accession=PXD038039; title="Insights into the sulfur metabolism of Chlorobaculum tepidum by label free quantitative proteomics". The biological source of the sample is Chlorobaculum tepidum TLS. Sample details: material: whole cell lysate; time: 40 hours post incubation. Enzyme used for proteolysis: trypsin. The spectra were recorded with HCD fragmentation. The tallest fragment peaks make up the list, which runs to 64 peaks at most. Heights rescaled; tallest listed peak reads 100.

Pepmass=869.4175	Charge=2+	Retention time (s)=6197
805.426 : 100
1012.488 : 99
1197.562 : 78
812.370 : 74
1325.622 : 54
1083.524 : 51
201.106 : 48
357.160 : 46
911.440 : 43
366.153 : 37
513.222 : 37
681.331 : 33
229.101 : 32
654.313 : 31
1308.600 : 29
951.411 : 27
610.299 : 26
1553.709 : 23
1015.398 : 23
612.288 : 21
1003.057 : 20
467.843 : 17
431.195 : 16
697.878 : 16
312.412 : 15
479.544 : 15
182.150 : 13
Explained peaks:
mz,ion
610.299,y5+
681.331,y6+ +A
812.370,y7+ +M
911.440,y8+ +V
1012.488,y9+ +T
1083.524,y10+ +A
1197.562,y11+ +N
1325.622,y12+ +Q
1553.709,y14+ +PM
1308.600,y12-NH3+
654.313,y12-H2O++
201.106,internal-PM-CO
229.101,internal-PM
357.160,internal-PMQ
Sequences that fit:
1. LAPMQNATVMAYNASR [fairly confident, 90%]
Chemical formula: C73H120N22O23S2 | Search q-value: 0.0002 | Protein: SbsA Ig-like domain-containing protein (CT2013, Q8KAY5) | Residues: 151-166 | Protein's organism: Chlorobaculum tepidum | Observed mass: 1736.820 Da